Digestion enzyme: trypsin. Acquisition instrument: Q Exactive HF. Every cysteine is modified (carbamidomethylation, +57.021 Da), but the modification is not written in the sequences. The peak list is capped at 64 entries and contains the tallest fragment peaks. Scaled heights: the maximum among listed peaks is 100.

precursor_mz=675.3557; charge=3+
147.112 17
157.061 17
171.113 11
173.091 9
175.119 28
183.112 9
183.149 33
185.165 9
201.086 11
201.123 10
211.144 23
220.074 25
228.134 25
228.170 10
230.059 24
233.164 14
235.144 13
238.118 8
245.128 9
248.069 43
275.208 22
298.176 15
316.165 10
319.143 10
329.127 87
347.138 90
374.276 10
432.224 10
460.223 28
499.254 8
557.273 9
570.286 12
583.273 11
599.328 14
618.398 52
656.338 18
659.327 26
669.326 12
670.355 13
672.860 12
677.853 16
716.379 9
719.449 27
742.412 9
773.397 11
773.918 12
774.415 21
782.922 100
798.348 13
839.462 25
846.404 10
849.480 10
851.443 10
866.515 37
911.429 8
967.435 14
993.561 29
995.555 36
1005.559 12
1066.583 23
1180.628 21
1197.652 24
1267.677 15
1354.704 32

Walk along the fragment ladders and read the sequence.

A precursor at m/z 675.3557 with charge 3+ means a neutral mass of 2023.045 Da.

y ladder from the C-terminus, baseline water + proton = 19.018:
y1 147.112: +128.094 = K
y2 275.208: +128.096 = K
y3 374.276: +99.068 = V
y5 618.398: +244.122 = perhaps F + P, or L/I + M (order unknown)
y6 719.449: +101.051 = T
y7 866.515: +147.066 = F
y8 995.555: +129.040 = E
y9 1066.583: +71.028 = A
y10 1180.628: +114.045 = N
y11 1267.677: +87.049 = S
y12 1354.704: +87.027 = S
Spacing between the final y ion and MH+: 669.35 = unidentified residues

b ions in order from the N-terminus, measured from a proton (1.007):
b2 248.069: +247.062 = perhaps C(+57.02) + S (order unknown)
b3 347.138: +99.069 = V
b4 460.223: +113.085 = L/I
b5 557.273: +97.050 = P
b6 670.355: +113.082 = L/I

These steps get as far as [247.062]VLPLSSNAEFT[244.122]VKK, leaving the gaps open. L = Leu or Ile.

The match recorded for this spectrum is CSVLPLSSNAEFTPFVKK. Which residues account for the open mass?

C(+57.02)S weighs 247.063, for the gap of 247.062.
PF weighs 244.121, for the gap of 244.122.
Calculated mass 2023.045 Da; observed 2023.045 Da.

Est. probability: 0.99
Labelled peaks:
147.112 y1
275.208 y2
374.276 y3
618.398 y5
719.449 y6
866.515 y7
995.555 y8
1066.583 y9
1180.628 y10
1267.677 y11
1354.704 y12
677.853 y12(2+)
782.922 y14(2+)
839.462 y15(2+)
248.069 b2
347.138 b3
460.223 b4
557.273 b5
670.355 b6
849.480 y7-NH3
773.918 y14-H2O(2+)
774.415 y14-NH3(2+)
230.059 b2-H2O
329.127 b3-H2O
220.074 a2
319.143 a3
432.224 a4
173.091 int(AE-CO)
183.112 int(LS-H2O)
183.149 int(LP-CO)
201.086 int(AE)
201.123 int(LS)
211.144 int(LP)
228.170 int(VK)
245.128 int(PF)
298.176 int(PLS)
499.254 int(PLSSN)
570.286 int(PLSSNA)